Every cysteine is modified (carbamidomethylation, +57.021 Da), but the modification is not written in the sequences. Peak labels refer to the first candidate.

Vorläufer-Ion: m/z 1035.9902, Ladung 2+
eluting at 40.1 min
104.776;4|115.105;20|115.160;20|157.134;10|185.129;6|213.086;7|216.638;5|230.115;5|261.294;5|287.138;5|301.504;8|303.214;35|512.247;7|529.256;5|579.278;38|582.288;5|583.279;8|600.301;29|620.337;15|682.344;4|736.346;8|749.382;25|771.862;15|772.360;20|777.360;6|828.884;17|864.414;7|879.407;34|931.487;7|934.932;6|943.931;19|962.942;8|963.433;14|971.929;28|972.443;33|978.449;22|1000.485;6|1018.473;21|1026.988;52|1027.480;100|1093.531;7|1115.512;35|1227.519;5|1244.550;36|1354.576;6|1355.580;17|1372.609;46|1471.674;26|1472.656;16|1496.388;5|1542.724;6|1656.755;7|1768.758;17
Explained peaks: 303.214 y2 +RK | 620.337 y5 +TTD | 749.382 y6 +E | 864.414 y7 +D | 978.449 y8 +N | 1115.512 y9 +H | 1244.550 y10 +E | 1372.609 y11 +Q | 1471.674 y12 +V | 736.346 y12^2 | 1542.724 y13 +A | 771.862 y13^2 | 1656.755 y14 +N | 828.884 y14^2 | 879.407 y15^2 +T | 943.931 y16^2 +E | 1000.485 y17^2 +L | 185.129 b2 +AL | 529.256 b5 +ETN | 600.301 b6 +A | 1093.531 b10 | 1768.758 b16 | 962.942 b17^2 +R | 1227.519 y10-NH3 | 1355.580 y11-NH3 | 934.932 y16-H2O^2 | 582.288 b6-H2O | 583.279 b6-NH3 | 682.344 b7-NH3 | 157.134 a2 | 1026.988 precursor-H2O^2 | 1027.480 precursor-NH3^2 | 287.138 internal-TNA | 772.360 y13^2 isotope
Top hit: ALETNAVQEHNDETTDRK [confident]
Chemical formula: C83H135N27O35 | Theoretical neutral mass: 2069.9614 Da | Share of listed intensity explained: 72% | Backbone bonds with an ion: 15 of 17 | Source protein: Marker of proliferation Ki-67 (MKI67, A0A8V0XI12) | Protein's organism: Gallus gallus | Precursor neutral mass: 2069.966 Da | Stretches of unproven order: T14-D16

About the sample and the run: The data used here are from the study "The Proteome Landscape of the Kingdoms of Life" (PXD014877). The sample: organism: Gallus gallus; fraction: high-pH fraction 7. The protein sample was treated with trypsin for digestion. Note that the data were acquired on Q Exactive with HCD fragmentation.